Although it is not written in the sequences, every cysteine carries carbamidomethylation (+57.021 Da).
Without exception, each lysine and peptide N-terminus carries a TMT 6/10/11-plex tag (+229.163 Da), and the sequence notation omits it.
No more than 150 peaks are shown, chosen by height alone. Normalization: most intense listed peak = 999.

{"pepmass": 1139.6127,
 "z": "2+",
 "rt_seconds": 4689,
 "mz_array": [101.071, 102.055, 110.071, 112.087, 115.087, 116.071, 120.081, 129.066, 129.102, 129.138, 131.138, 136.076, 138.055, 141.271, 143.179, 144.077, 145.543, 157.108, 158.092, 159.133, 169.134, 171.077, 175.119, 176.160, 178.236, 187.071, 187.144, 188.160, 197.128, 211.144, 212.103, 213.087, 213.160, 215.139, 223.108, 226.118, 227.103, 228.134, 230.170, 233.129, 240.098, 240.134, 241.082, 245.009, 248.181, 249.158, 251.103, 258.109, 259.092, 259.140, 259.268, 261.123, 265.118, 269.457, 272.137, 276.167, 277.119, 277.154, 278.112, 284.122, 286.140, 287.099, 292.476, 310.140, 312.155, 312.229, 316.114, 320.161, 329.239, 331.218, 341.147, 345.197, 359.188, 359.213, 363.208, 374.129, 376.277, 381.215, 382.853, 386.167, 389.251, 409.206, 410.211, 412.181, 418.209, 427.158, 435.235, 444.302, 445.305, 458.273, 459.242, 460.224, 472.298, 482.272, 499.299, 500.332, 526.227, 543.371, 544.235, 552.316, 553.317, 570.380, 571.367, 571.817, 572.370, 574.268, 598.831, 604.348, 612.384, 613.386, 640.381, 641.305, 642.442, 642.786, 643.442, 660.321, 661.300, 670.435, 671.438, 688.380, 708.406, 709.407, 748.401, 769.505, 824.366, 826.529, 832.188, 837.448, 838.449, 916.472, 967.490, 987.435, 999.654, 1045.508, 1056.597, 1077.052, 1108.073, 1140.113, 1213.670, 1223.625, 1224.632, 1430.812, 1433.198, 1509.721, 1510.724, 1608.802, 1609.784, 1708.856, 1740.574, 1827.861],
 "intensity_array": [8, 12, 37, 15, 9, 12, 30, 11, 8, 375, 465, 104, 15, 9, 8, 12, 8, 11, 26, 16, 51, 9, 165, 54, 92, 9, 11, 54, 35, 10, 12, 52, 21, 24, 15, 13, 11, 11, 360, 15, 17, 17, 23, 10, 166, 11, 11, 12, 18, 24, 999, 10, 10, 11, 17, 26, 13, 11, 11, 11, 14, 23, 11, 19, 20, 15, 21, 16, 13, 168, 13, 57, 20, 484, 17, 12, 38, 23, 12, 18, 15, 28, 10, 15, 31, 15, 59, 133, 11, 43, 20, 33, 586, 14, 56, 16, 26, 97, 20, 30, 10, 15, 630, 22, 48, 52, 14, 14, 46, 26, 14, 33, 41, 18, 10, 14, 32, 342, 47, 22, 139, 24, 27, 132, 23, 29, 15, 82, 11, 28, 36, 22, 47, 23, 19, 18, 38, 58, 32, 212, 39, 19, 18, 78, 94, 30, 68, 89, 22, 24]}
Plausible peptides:
- ELVVVGGGDSAVEEGVYLTR (prob. 0.99)
Formula: C97[13C]4H165N24[15N]O34
Precursor error: +2.3 ppm
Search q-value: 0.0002
Protein: Thioredoxin reductase (trxB, P80880)
Protein's organism: Bacillus subtilis
Neutral mass: 2277.211 Da
Order not shown by the fragments: G7-D9, S10-A11, V12-E13, G15-V16
Annotated peaks: 102.055 E immonium | 112.087 R-NH3 immonium | 129.138 reporter ion | 131.138 reporter ion | 136.076 Y immonium | 157.108 y1-H2O+ | 158.092 y1-NH3+ | 175.119 y1+ | 187.071 internal EG | 187.144 internal LT-CO | 197.128 internal LT-H2O | 213.160 internal LV | 215.139 internal LT | 230.170 whole tag | 241.082 internal EE-H2O | 259.092 internal EE | 259.140 y2-NH3+ | 276.167 y2+ | 277.154 internal YL | 286.140 internal EGV | 287.099 internal GGGD | 312.229 internal LVV | 316.114 internal EEG | 320.161 internal GVY | 331.218 a1+ | 359.213 b1+ | 389.251 y3+ | 444.302 a2+ | 445.305 a2+ M+1 | 472.298 b2+ | 543.371 a3+ | 552.316 y4+ | 553.317 y4+ M+1 | 571.367 b3+ | 572.370 b3+ M+1 | 642.442 a4+ | 643.442 a4+ M+1 | 670.435 b4+ | 671.438 b4+ M+1 | 708.406 y6+ | 709.407 y6+ M+1 | 769.505 b5+ | 826.529 b6+ | 837.448 y7+ | 838.449 y7+ M+1 | 1213.670 b11+ | 1223.625 y11+ | 1224.632 y11+ M+1 | 1509.721 y15+ | 1510.724 y15+ M+1 | 1608.802 y16+

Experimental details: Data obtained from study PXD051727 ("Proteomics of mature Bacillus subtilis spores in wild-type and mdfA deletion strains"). Sample species: Bacillus subtilis PY79. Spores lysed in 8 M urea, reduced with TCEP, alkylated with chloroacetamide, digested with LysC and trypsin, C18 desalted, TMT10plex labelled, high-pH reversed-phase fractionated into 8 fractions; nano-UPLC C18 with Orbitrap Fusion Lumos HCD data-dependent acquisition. Sample details: strain: PY79; material: mature spores; extract: high pH reversed-phase peptide fraction; fraction: 2. Protein cleavage by trypsin.